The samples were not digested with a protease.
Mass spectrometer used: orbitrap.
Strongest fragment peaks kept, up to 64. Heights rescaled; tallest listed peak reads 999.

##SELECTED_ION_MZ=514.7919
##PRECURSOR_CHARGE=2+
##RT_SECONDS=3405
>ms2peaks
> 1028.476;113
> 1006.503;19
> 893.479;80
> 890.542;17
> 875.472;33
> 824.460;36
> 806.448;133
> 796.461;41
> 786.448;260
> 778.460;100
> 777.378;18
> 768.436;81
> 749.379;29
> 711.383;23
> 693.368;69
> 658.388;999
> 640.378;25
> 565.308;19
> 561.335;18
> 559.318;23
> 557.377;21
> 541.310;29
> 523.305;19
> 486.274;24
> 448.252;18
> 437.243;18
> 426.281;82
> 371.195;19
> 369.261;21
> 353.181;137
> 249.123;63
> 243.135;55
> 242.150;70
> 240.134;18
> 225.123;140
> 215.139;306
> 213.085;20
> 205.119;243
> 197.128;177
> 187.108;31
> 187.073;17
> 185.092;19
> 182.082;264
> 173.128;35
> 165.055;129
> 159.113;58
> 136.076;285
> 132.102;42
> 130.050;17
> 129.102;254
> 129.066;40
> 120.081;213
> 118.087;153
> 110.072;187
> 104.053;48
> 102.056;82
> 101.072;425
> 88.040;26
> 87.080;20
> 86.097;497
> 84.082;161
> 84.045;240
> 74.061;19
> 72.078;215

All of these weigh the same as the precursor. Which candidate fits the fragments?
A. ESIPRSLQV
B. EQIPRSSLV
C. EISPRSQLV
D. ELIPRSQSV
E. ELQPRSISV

Candidate E. The b and y ions that match come to 1 for A, 5 for B, 3 for C, 5 for D and 9 for E.

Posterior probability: 99%
Fragment assignments: 84.045 imm(E-H2O), 86.097 imm(L/I), 101.072 imm(Q), 102.056 a1, 118.087 y1, 187.108 y2-H2O, 205.119 y2, 215.139 a2, 225.123 b2-H2O, 242.150 internal-LQ, 243.135 b2, 353.181 b3-H2O, 371.195 b3, 541.310 internal-PRSIS, 561.335 y5, 640.378 y6-H2O, 658.388 y6, 693.368 b6-H2O, 711.383 b6, 768.436 y7-H2O, 786.448 y7, 806.448 b7-H2O, 824.460 b7, 893.479 b8-H2O